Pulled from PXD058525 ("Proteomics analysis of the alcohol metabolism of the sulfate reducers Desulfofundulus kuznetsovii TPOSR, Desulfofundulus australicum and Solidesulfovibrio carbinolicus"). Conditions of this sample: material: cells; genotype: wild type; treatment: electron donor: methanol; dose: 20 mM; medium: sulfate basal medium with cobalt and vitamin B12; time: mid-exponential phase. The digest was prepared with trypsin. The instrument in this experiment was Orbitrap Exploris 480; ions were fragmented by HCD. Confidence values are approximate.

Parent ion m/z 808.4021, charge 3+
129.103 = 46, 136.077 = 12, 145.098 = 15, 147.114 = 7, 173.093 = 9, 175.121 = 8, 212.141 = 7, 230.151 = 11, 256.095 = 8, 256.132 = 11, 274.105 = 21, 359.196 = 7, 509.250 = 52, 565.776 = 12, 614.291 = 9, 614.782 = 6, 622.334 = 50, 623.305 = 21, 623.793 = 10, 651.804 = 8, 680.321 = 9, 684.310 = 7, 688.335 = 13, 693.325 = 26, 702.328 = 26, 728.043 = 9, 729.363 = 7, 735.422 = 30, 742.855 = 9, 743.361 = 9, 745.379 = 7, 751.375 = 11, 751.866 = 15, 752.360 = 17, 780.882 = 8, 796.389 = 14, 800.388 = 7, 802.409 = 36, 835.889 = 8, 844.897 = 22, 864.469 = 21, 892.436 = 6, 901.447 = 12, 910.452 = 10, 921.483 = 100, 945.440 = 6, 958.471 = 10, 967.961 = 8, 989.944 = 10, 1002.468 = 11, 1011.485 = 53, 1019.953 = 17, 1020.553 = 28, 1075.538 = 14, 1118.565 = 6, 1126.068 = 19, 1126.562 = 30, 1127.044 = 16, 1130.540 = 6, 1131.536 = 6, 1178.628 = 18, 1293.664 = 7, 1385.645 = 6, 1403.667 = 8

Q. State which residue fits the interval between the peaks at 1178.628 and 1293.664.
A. The residue matching the gap of 115.036 is aspartate (D), residue mass 115.027.

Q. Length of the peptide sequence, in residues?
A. 23 amino acid residues.

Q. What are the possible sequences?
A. ATTKSDRPTGDDGTVGELLGYNR
Confidence in the match: firm

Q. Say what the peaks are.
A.
mz,ion
175.12,y1
509.25,y4
622.33,y5
735.42,y6
864.47,y7
921.48,y8
1020.55,y9
1178.63,y11
1293.66,y12
910.45,y17²⁺
967.96,y18²⁺
1011.49,y19²⁺
1075.54,y20²⁺
1126.07,y21²⁺
173.09,b2
1130.54,b11
565.78,b11²⁺
623.31,b12²⁺
651.80,b13²⁺
1403.67,b14
702.33,b14²⁺
751.87,b15²⁺
844.90,b17²⁺
901.45,b18²⁺
1002.47,y19-H2O²⁺
256.13,b3-H2O
743.36,b7-NH3
614.29,b12-H2O²⁺
614.78,b12-NH3²⁺
1385.65,b14-H2O
693.33,b14-H2O²⁺
742.86,b15-H2O²⁺
835.89,b17-H2O²⁺
892.44,b18-H2O²⁺
145.10,a2
802.41,parent-H2O³⁺
212.14,internal-TK-H2O
230.15,internal-TK
256.10,internal-TGD-H2O
274.11,internal-TGD
136.08,imm(Y)
1126.56,y21²⁺ isotope
1131.54,b11 isotope

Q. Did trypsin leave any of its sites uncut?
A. 1, after K4.

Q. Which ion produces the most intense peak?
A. At m/z 921.483: y8, corresponding to the last 8 residues (GELLGYNR), charge 1+.

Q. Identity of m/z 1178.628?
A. m/z 1178.628 is assigned as y11, that is, the last 11 residues (GTVGELLGYNR), charge 1+.